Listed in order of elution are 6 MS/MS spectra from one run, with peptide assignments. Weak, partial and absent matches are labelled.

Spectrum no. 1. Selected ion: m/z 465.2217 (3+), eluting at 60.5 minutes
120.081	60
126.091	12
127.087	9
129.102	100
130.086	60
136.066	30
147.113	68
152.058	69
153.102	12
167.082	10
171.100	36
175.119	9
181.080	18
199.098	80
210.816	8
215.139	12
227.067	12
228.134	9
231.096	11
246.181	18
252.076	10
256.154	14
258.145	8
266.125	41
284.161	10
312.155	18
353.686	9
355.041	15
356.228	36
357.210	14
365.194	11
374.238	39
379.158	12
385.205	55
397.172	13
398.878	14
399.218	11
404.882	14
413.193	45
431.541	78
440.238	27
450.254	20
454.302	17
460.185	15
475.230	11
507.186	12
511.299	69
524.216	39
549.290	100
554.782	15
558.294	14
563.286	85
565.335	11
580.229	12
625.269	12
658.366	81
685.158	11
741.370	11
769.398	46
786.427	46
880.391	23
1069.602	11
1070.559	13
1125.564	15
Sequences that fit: {"T[+79.9663]PSEIQFHQVK": 0.70, "TPS[+79.9663]EIQFHQVK": 0.30}
These differ only in where the modification sits.
Protein match: Mitogen-activated protein kinase kinase kinase kinase 2 (MAP4K2, Q12851); Position in protein: 326-336; Protein's organism: Homo sapiens
Matched peaks for the first candidate:
120.081  imm. F
129.102  y1-H2O+
130.086  y1-NH3+
147.113  y1+
246.181  y2+
256.154  y4++
356.228  y3-H2O+
357.210  y3-NH3+
365.194  HQV internal
374.238  y3+
385.205  y6-NH3++
397.172  b4-H3PO4+
404.882  y10+++
413.193  QFH internal
450.254  y7++
511.299  y4+
549.290  y9-H2O++
558.294  y9++
658.366  y5+
769.398  y6-NH3+
786.427  y6+

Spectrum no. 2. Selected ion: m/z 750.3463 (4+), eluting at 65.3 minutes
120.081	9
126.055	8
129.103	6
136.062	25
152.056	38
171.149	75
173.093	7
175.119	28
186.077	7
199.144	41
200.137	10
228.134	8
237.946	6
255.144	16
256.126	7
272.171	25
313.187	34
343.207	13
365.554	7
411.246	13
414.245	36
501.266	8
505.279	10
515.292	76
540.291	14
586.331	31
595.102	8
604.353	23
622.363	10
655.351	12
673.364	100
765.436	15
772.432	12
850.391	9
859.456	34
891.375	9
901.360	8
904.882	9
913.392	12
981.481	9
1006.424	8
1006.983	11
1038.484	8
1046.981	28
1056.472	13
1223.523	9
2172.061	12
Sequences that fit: {"VVNITS[+79.9663]PGHDASSRS[+79.9663]PTTTASVSATAAPR": 0.25, "VVNITS[+79.9663]PGHDASSRSPTTT[+79.9663]ASVSATAAPR": 0.10, "VVNITS[+79.9663]PGHDASSRSPTT[+79.9663]TASVSATAAPR": 0.05, "VVNITS[+79.9663]PGHDASS[+79.9663]RSPTTTASVSATAAPR": 0.05}
These differ only in where the modification sits.
Matched peaks for the first candidate:
171.149  a2+
173.093  TA internal
175.119  y1+
199.144  b2+
228.134  NI internal
255.144  y2-NH3+
272.171  y2+
313.187  b3+
343.207  y3+
414.245  y4+
515.292  y5+
586.331  y6+
655.351  y7-H2O+
673.364  y7+
772.432  y8+
859.456  y9+

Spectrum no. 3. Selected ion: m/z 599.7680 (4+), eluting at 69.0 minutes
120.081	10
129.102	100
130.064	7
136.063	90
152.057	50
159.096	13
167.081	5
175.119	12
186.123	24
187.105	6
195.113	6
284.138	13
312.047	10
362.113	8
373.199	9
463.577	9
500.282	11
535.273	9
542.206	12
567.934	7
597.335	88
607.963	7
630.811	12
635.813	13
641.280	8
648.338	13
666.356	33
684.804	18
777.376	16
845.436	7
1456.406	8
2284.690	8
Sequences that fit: {"GKPPS[+79.9663]PTPWSGSNMKS[+79.9663]PPVER": 0.55, "GKPPSPT[+79.9663]PWSGSNMKS[+79.9663]PPVER": 0.35}
These differ only in where the modification sits.
Protein match: Centrosomal protein CCDC61 (CCDC61, Q9Y6R9); Position in protein: 443-463; Protein's organism: Homo sapiens
Matched peaks for the first candidate:
175.119  y1+
186.123  b2+
362.113  PPS[+79.9663] internal
500.282  y4+
597.335  y5+
635.813  y12-H3PO4++
641.280  y11++
666.356  y6-H3PO4+
684.804  y12++
777.376  y14-H3PO4++

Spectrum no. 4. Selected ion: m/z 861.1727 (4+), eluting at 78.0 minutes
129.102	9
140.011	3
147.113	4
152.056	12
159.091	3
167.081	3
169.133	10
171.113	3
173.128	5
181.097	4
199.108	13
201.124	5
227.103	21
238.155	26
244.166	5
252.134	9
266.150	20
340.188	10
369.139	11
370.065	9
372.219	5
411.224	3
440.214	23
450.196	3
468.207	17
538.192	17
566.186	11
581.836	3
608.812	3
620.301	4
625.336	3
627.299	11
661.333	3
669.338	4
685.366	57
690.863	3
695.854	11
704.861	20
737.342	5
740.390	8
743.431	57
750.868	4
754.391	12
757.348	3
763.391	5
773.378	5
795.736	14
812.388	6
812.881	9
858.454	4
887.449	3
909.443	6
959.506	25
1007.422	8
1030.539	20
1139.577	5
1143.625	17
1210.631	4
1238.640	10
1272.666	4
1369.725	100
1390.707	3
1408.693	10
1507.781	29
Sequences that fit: {"SDS[+79.9663]PVPTAPTSGGPKPSTASAVPELATDPELEKK": 0.70, "S[+79.9663]DSPVPTAPTSGGPKPSTASAVPELATDPELEKK": 0.20}
These differ only in where the modification sits.
Protein match: N(6)-adenosine-methyltransferase catalytic subunit METTL3 (METTL3, Q86U44); Position in protein: 48-81; Protein's organism: Homo sapiens
Matched peaks for the first candidate:
129.102  y1-H2O+
147.113  y1+
171.113  AV internal
181.097  PT-H2O internal
199.108  PT internal
227.103  PE internal
340.188  PEL internal
369.139  b4-H3PO4+
370.065  b3+
372.219  y6++
411.224  PELA internal
468.207  b5-H3PO4+
538.192  a5+
566.186  b5+
627.299  PELATD internal
685.366  y12++
737.342  b8-H3PO4+
743.431  y6+
773.378  b17-H3PO4++
858.454  y7+
959.506  y8+
1030.539  y9+
1143.625  y10+
1272.666  y11+
1369.725  y12+

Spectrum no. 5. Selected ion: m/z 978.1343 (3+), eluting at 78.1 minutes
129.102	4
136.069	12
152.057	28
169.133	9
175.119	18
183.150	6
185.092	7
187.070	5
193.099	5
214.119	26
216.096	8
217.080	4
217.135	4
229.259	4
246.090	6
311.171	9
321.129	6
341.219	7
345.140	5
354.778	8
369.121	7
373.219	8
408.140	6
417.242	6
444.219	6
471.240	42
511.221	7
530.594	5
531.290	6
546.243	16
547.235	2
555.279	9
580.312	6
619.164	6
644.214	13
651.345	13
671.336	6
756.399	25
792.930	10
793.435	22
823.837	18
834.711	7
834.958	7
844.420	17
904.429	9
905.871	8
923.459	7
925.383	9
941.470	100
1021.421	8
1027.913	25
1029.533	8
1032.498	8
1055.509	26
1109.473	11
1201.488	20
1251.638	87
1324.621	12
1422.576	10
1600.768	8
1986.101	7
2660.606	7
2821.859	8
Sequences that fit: {"HGGS[+79.9663]PQPLATTPLSQEPVNPPSEASPTR": 0.90}
PTMs: phosphorylation on S4; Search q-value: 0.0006; Protein match: Serine/arginine repetitive matrix protein 2 (SRRM2, Q9UQ35); Position in protein: 374-401; Protein's organism: Homo sapiens; Order not shown by the fragments: H1-Q6, P7-A9, T10-E16, P17-V18, P21-E23, A24-S25, P26-T27
Matched peaks:
175.119  y1+
185.092  PS internal
214.119  VN internal
216.096  SQ internal
217.080  SE internal
311.171  PVN internal
321.129  b4-H3PO4+
345.140  SQE internal
373.219  y3+
471.240  y9++
531.290  y5+
546.243  b6-H3PO4+
555.279  PLSQE internal
644.214  b6+
844.420  y8+
923.459  y9-H2O+
925.383  b9+
941.470  y9+
1055.509  y10+
1109.473  b11-H2O+
1251.638  y12+

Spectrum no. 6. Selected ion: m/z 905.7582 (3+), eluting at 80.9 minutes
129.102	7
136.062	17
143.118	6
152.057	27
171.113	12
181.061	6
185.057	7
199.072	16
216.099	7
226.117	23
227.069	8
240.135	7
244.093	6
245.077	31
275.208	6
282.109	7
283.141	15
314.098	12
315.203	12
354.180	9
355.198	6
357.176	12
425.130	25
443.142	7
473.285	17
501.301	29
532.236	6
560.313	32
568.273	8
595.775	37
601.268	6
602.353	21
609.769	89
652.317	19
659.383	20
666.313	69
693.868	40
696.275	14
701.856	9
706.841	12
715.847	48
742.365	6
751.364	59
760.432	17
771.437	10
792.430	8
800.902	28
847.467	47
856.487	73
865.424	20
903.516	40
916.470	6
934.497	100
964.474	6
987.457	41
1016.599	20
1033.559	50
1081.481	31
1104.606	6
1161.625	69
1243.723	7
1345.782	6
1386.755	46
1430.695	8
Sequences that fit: {"SSSLS[+79.9663]AANTSQTNPQGAVSSTVSGLQR": 0.25, "S[+79.9663]SSLSAANTSQTNPQGAVSSTVSGLQR": 0.20, "SSS[+79.9663]LSAANTSQTNPQGAVSSTVSGLQR": 0.15, "SS[+79.9663]SLSAANTSQTNPQGAVSSTVSGLQR": 0.15}
These differ only in where the modification sits.
Matched peaks for the first candidate:
244.093  b3-H2O+
283.141  PQG internal
354.180  PQGA internal
357.176  b4-H2O+
473.285  y4+
560.313  y5+
659.383  y6+
693.868  y14++
760.432  y7+
847.467  y8+
934.497  y9+
1033.559  y10+
1104.606  y11+
1161.625  y12+
1386.755  y14+

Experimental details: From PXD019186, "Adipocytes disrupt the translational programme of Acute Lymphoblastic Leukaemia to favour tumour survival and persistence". The material is from Homo sapiens. Sample conditions: strain: Nalm-6; material: leukaemia cells isolated from co-culture; health: acute lymphoblastic leukaemia; medium: RPMI 1640 with 10% FBS; extract: phosphopeptides (TiO2 enrichment). Digestion enzyme: trypsin. The experiment used Q Exactive as its mass spectrometer.